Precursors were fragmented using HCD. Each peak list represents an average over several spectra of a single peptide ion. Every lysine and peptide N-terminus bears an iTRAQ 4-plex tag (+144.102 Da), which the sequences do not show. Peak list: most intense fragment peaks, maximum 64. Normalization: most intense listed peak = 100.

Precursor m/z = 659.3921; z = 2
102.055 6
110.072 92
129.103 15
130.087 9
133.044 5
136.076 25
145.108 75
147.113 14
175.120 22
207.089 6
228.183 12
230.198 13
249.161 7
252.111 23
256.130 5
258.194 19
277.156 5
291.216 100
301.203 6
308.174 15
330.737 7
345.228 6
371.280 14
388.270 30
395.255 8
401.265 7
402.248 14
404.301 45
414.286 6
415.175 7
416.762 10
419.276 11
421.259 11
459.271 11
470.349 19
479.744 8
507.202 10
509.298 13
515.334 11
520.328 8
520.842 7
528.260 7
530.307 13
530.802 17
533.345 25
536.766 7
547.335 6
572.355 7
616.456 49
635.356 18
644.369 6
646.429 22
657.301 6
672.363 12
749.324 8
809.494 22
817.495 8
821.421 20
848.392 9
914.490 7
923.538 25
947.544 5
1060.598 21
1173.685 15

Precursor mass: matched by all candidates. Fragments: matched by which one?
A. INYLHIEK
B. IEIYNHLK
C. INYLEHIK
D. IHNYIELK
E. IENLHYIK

Best fit: D

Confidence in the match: confident
Peak identities: 291.216 y(1), 404.301 y(2), 533.345 y(3), 646.429 y(4), 809.494 y(5), 923.538 y(6), 1060.598 y(7), 530.802 y(7)^2, 258.194 b(1), 395.255 b(2), 509.298 b(3), 672.363 b(4), 914.490 b(6), 515.334 y(3)-H2O, 230.198 a(1), 644.369 a(4), 249.161 internal YI-CO, 252.111 internal HN, 277.156 internal YI, 415.175 internal HNY, 528.260 internal HNYI, 102.055 imm E, 110.072 imm H, 136.076 imm Y, 145.108 cleaved tag